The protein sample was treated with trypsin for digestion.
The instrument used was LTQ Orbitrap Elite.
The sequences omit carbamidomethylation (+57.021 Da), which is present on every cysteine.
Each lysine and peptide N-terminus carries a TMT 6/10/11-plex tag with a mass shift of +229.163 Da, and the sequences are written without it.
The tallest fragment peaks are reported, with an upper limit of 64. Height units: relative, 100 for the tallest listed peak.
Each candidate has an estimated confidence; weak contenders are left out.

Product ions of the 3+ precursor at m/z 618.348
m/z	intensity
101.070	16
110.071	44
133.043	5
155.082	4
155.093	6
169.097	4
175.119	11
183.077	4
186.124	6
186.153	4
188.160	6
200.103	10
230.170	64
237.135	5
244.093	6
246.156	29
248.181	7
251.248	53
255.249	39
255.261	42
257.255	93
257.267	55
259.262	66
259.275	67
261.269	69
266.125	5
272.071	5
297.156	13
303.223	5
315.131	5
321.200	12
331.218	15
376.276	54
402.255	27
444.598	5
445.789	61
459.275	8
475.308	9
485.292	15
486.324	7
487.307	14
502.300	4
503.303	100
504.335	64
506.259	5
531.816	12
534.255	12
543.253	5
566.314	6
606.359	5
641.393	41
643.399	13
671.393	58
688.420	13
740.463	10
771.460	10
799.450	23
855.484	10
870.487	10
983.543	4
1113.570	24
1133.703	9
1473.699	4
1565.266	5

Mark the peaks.
376.276 (y1 +K) | 504.335 (y2 +Q) | 641.393 (y3 +H) | 321.200 (y3(2+)) | 740.463 (y4 +V) | 855.484 (y5 +D) | 983.543 (y6 +Q) | 331.218 (b1 +T) | 402.255 (b2 +A) | 503.303 (b3 +T) | 671.393 (b5 +PA) | 799.450 (b6 +Q) | 870.487 (b7 +A) | 1113.570 (b9 +QD) | 486.324 (y2-H2O) | 487.307 (y2-NH3) | 485.292 (b3-H2O) | 303.223 (a1) | 475.308 (a3) | 643.399 (a5) | 771.460 (a6) | 297.156 (internal-PAQ) | 315.131 (internal-AQD) | 101.070 (imm. Q) | 110.071 (imm. H) | 230.170 (cleaved tag)

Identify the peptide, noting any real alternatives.
TATPAQAQDVHQK, high

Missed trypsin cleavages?
There are none.

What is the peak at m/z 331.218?
Peak m/z 331.218 -> b1: the first residue (T), charge 1+.

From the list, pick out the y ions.
y1, y2, y3, y4, y5 and y6.